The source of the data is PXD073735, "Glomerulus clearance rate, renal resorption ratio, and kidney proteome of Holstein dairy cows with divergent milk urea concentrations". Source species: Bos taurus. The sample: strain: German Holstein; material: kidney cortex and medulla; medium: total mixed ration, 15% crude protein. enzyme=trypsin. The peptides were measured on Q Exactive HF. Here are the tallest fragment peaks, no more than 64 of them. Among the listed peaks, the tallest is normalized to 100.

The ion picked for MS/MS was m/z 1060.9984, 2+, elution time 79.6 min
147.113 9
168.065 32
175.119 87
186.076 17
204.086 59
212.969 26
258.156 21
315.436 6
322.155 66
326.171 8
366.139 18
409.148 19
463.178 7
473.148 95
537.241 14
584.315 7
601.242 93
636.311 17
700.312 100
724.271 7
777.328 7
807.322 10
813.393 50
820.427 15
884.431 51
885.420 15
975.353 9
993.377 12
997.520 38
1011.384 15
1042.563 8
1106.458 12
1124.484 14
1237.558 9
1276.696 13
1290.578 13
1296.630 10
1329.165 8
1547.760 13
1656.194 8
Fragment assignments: 175.119 (y1), 322.155 (y2), 473.148 (y3), 601.242 (y4), 700.312 (y5), 813.393 (y6), 884.431 (y7), 997.520 (y8), 1011.384 (b10), 1124.484 (b11), 1237.558 (b12), 258.156 (y2-CH4SO), 409.148 (y3-CH4SO), 537.241 (y4-CH4SO), 636.311 (y5-CH4SO), 807.322 (b8-H2O), 993.377 (b10-H2O), 1106.458 (b11-H2O), 1290.578 (b13-H2O)
Top hit: SETSGSFEDALLAIVKC(triox)M(ox)R
Assignment confidence: 90%
Modified residues: trioxidation on C17 and oxidation on M18
Calculated monoisotopic mass: 2119.9766 Da
Error: +2.7 ppm